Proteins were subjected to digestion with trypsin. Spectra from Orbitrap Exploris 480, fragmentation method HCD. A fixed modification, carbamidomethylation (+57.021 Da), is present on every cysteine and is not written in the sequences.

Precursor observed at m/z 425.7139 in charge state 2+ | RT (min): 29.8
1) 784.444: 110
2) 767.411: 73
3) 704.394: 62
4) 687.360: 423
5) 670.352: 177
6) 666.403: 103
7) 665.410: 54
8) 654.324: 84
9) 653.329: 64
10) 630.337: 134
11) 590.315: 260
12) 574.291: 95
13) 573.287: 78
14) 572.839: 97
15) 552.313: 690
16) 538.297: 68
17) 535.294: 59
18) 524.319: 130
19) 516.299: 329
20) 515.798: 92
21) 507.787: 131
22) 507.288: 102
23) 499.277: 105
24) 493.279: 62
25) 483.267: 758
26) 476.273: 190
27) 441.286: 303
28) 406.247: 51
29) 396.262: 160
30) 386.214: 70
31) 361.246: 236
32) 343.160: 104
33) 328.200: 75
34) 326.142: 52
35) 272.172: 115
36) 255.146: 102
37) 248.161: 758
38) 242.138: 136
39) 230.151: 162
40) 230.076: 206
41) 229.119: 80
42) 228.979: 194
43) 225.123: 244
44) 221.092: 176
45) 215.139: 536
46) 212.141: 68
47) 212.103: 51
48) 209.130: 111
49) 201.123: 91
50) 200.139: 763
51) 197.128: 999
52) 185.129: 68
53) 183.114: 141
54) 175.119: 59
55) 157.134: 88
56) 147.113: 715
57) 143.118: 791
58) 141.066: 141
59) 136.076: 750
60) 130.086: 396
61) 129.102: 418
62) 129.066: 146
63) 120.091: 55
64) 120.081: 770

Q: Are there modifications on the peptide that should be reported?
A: No, there is none to report.

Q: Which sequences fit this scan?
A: YGFPNPR (very high)

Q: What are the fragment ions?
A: 175.119: y1, 272.172: y2, 386.214: y3, 483.267: y4, 242.138: y4^2, 630.337: y5, 687.360: y6, 221.092: b2, 255.146: y2-NH3, 120.081: immonium F, 136.076: immonium Y

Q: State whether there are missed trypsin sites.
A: None.

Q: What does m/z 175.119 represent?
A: m/z: 175.119 | Ion: y1 | Description: the last residue (R), charge 1+

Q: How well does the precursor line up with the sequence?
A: The error is -0.1 ppm, given a calculated m/z of 425.7139.